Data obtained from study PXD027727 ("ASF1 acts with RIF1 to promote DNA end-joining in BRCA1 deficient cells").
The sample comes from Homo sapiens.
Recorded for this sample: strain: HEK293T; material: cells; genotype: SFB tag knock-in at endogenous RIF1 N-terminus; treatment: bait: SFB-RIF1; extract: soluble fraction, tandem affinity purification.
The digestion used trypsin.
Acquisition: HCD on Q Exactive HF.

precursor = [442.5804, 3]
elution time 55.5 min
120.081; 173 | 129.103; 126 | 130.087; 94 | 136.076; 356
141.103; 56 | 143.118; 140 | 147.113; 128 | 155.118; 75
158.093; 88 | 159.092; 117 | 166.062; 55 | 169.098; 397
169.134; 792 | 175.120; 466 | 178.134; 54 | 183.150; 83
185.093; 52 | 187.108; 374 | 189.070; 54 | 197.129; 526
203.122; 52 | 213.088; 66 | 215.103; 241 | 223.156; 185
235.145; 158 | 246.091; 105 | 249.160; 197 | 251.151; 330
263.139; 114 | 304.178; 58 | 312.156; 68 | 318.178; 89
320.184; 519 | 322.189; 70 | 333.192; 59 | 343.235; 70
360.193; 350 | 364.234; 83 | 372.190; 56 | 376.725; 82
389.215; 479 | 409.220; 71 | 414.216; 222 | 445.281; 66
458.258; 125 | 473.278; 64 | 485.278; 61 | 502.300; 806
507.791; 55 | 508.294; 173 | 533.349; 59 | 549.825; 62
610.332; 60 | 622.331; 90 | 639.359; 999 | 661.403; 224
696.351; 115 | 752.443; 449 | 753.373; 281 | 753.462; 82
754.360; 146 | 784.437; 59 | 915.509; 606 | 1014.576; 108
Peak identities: 175.120 is y1; 318.178 is y2; 389.215 is y3; 502.300 is y4; 639.359 is y5; 320.184 is y5^2; 752.443 is y6; 376.725 is y6^2; 915.509 is y7; 458.258 is y7^2; 1014.576 is y8; 507.791 is y8^2; 215.103 is b2; 312.156 is b3; 158.093 is y1-17; 372.190 is y3-17; 485.278 is y4-17; 622.331 is y5-17; 187.108 is a2; 169.134 is int(PV-28); 185.093 is int(DP-28); 197.129 is int(PV); 213.088 is int(DP); 223.156 is int(IH-28); 235.145 is int(VY-28); 251.151 is int(IH); 263.139 is int(VY); 322.189 is int(HLA); 360.193 is int(PVY); 364.234 is int(IHL); 414.216 is int(YIH); 473.278 is int(PVYI); 610.332 is int(PVYIH); 136.076 is immonium Y
ID: VDPVYIHLAE[Methyl]R (prob. 90%)
Modifications: methylation on E10
Explained intensity: 73%
Cleavages seen: 9 of 10
From protein: Acetyl-CoA carboxylase 1 (ACACA, Q13085)
Location: 2140-2150
Neutral mass: 1324.719 Da
Residues whose order the peaks leave open: V1-D2